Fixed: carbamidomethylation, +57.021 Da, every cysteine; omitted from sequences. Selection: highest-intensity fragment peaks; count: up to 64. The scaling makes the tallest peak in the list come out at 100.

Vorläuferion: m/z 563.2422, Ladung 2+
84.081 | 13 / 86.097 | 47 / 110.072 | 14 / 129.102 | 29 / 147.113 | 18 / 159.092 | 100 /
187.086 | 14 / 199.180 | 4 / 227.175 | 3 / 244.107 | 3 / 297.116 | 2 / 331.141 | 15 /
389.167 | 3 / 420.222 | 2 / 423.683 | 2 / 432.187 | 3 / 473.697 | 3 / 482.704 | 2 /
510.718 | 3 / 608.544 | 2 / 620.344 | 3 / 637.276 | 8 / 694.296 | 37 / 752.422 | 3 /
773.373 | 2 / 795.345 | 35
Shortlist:
#1 SGWTGGCSWK	firm
Modifications: only the fixed ones
Calculated mass: 1124.4709 Da
Share of listed intensity explained: 73%
Protein match: MD-2-related lipid-recognition domain-containing protein (C17F4.7, Q9BKP8)
Protein positions: 97-106
Stretches of unproven order: S1-W3, G6-C7, S8-W9
Annotated peaks: 147.11 [y1 +K] | 420.22 [y3 +SW] | 637.28 [y5 +GC] | 694.30 [y6 +G] | 795.35 [y7 +T] | 331.14 [b3 +SGW] | 432.19 [b4 +T] | 129.10 [y1-18] | 389.17 [y7-18^2] | 482.70 [y8-17^2] | 510.72 [y9-18^2] | 244.11 [int GW] | 84.08 [imm(K-17)] | 159.09 [imm(W)]

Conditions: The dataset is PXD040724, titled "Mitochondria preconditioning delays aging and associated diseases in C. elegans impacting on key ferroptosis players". The sample comes from Caenorhabditis elegans. Experimental condition: material: whole worms; extract: tryptic digest of worm lysate. Protease for the digest: trypsin. Which instrument? Q Exactive.